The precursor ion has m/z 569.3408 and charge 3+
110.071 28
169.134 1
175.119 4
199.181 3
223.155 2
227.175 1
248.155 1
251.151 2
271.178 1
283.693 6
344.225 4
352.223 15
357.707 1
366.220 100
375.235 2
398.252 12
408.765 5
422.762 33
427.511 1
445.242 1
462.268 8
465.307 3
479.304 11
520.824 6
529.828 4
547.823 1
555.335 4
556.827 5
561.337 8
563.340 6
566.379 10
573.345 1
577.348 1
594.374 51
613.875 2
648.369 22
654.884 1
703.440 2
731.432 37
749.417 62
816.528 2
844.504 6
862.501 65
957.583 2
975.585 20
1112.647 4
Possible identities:
  RIQPVHILTSVSSLR (confidence 0.99)
Modifications: none; Molecular formula: C75H132N24O21; Calculated mass: 1704.9999 Da; Precursor error: +0.4 ppm; Intensity explained: 92%; Backbone bonds with an ion: 11 of 14; Taxon: Homo sapiens; Observed mass: 1705.001 Da
Peak annotations: 110.071 = imm(H) | 175.119 = y1+ | 199.181 = int(IL-CO) | 223.155 = int(HI-CO) | 227.175 = int(IL) | 248.155 = b4++ | 251.151 = int(HI) | 271.178 = y2-NH3+ | 357.707 = b6-NH3++ | 366.220 = b6++ | 375.235 = y3+ | 398.252 = b3+ | 422.762 = b7++ | 445.242 = y4-NH3+ | 462.268 = y4+ | 479.304 = b8++ | 520.824 = b9-H2O++ | 529.828 = b9++ | 547.823 = y10-H2O++ | 556.827 = y10++ | 561.337 = y5+ | 563.340 = parent-H2O+++ | 566.379 = a5+ | 573.345 = b10++ | 577.348 = b5-NH3+ | 594.374 = b5+ | 613.875 = b11-H2O++ | 648.369 = y6+ | 654.884 = y12++ | 703.440 = a6+ | 731.432 = b6+ | 749.417 = y7+ | 862.501 = y8+ | 975.585 = y9+ | 1112.647 = y10+

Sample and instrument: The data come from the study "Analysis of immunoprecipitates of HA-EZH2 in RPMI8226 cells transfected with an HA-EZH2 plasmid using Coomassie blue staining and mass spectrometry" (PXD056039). The biological material was derived from Homo sapiens. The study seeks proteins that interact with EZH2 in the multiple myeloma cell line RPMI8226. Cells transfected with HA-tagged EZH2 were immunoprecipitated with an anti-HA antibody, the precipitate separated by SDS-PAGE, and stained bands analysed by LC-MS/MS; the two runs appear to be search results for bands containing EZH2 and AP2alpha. Experimental condition: strain: RPMI8226; material: myeloma cell line immunoprecipitate; genotype: transfected with HA-EZH2 plasmid; treatment: anti-HA immunoprecipitation (bait HA-EZH2); extract: anti-HA immunoprecipitate, SDS-PAGE gel band, trypsin digest. Peptides were produced with trypsin as the protease. Spectra from LTQ Orbitrap, fragmentation method HCD.